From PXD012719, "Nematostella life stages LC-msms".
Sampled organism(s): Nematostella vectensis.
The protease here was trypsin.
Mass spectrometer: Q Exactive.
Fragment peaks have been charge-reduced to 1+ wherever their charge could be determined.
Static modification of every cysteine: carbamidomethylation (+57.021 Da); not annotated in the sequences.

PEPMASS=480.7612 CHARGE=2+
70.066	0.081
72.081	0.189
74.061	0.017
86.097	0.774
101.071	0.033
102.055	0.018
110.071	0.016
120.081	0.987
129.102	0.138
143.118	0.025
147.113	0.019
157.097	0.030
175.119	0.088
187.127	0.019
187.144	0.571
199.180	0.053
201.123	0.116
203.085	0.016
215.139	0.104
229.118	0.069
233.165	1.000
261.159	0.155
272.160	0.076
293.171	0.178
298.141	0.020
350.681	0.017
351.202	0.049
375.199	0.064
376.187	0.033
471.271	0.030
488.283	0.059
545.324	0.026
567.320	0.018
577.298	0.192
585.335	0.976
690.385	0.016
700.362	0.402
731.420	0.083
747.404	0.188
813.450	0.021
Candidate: FIDPLAER
Match probability: 99%
Calculated monoisotopic mass: 959.5076 Da; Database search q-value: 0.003; Neutral mass: 959.508 Da; Termini: one end was not made by the enzyme; Order not fixed by the main ion series: A6-E7
What each peak is: immonium P (70.066) | immonium L/I (86.097) | immonium E (102.055) | immonium F (120.081) | y1 (175.119) | internal ID-CO (201.123) | internal ID (229.118) | a2 (233.165) | b2 (261.159) | y5(2+) (293.171) | y6(2+) (350.681) | y3 (375.199) | b3 (376.187) | y4 (488.283) | y5-H2O (567.320) | y5 (585.335) | y6 (700.362) | y7 (813.450)